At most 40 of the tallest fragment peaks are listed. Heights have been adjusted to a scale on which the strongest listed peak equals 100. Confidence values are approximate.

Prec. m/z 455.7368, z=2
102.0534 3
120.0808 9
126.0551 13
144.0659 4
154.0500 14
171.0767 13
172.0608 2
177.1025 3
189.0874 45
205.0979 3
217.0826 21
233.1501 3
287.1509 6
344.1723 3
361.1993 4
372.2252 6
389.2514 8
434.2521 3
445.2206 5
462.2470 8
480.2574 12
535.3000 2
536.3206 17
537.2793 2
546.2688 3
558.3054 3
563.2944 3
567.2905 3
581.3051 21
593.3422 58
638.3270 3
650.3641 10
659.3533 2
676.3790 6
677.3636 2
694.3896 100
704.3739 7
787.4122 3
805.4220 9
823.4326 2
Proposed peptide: SETGFRTI
Confidence: very strong, 99%
Modifications: none
Formula: C39H63N11O14
Precursor mass error: +3.8 ppm
Bonds covered: 6 of 7
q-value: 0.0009
From protein: Transmembrane protein 192 (TMEM192, Q8IY95)
Observed mass: 909.459 Da
Order not fixed by the main ion series: T7-I8
Assigned peaks:
102.0534 3 ?
120.0808 9 imm(F)
126.0551 13 ?
144.0659 4 ?
154.0500 14 ?
171.0767 13 ?
172.0608 2 ?
177.1025 3 internal-GF-CO
189.0874 45 a2
205.0979 3 internal-GF
217.0826 21 b2
233.1501 3 y2
287.1509 6 ?
344.1723 3 ?
361.1993 4 internal-GFR
372.2252 6 y3-NH3
389.2514 8 y3
434.2521 3 ?
445.2206 5 ?
462.2470 8 internal-TGFR
480.2574 12 ?
535.3000 2 ?
536.3206 17 y4
537.2793 2 ?
546.2688 3 ?
558.3054 3 ?
563.2944 3 ?
567.2905 3 ?
581.3051 21 ?
593.3422 58 y5
638.3270 3 ?
650.3641 10 ?
659.3533 2 ?
676.3790 6 y6-H2O
677.3636 2 y6-NH3
694.3896 100 y6
704.3739 7 ?
787.4122 3 ?
805.4220 9 y7-H2O
823.4326 2 y7

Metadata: Organism: Homo sapiens. Undigested sample; no protease applied. The instrument was Orbitrap Fusion.